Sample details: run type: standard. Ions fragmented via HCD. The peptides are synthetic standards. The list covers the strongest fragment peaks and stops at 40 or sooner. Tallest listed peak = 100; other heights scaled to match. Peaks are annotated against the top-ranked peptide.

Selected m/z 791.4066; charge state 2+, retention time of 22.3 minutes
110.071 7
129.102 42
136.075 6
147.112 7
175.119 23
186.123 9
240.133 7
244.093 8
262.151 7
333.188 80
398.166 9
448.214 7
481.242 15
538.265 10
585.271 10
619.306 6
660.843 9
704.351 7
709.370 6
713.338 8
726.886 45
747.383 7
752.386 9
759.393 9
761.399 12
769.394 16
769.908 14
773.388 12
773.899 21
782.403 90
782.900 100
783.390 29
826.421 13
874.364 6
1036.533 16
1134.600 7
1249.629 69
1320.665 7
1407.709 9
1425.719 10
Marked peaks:
mz,ion
110.071,immonium H
175.119,y1
244.093,b3
262.151,y2
333.188,y3
398.166,b5-H2O
448.214,y4
585.271,y5
660.843,b13++
704.351,b14++
713.338,y6
726.886,y14++
782.403,parent-H2O++
782.900,parent-NH3++
826.421,y7
1036.533,y9-NH3
1134.600,b11
1249.629,b12
1320.665,b13
1407.709,b14
Rank 1: EGGATLARLQHDASR
Assignment confidence: secure
Runners-up: none
Mods: none
Formula: C64H108N24O23
Monoisotopic mass: 1580.8019 Da
Mass error: -2.1 ppm
Intensity explained: 68%
Backbone bonds with an ion: 9 of 14
Observed mass: 1580.799 Da